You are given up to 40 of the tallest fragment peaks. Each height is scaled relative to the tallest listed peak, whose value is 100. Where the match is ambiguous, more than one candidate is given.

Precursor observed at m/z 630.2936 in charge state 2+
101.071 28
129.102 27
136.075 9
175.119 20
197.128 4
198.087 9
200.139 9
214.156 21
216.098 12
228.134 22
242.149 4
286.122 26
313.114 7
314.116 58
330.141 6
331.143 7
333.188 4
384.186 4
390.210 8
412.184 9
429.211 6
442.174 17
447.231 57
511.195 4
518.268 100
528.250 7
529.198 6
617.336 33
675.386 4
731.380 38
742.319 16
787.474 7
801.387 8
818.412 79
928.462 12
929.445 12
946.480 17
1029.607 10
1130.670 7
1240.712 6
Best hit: C[Pyro-carbamidomethyl]AVQSNVAGGGTR
Chance of being right: 70%
Competing matches: none
Observed mass: 1258.573 Da
Interpreted peaks:
101.071	imm Q
175.119	y1
198.087	internal QS-H2O
200.139	internal VQ-CO
216.098	internal QS
228.134	internal VQ
286.122	a3
314.116	b3
330.141	internal QSN
333.188	y3
390.210	y4
429.211	internal VQSN
442.174	b4
447.231	y5
511.195	b5-H2O
518.268	y6
617.336	y7
731.380	y8
742.319	b7
801.387	y9-NH3
818.412	y9
928.462	y10-H2O
929.445	y10-NH3

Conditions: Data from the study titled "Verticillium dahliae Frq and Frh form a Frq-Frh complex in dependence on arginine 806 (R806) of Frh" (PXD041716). The material is from Verticillium dahliae JR2. The study tests whether the clock proteins Frq and Frh of the plant pathogenic fungus Verticillium dahliae form a complex, and whether this depends on arginine 806 of Frh. GFP pull-downs from strains expressing Frh-GFP or Frh(R806H)-GFP were compared with a wild-type control carrying free GFP, in three biological replicates. Sample conditions: strain: JR2; material: mycelium; medium: simulated xylem medium; time: 2 days; extract: GFP pull-down eluate. Cleavage enzyme: trypsin. Measured on Q Exactive HF. Peaks come from MaxQuant's processed lists, in which most multiply charged fragments are given as 1+.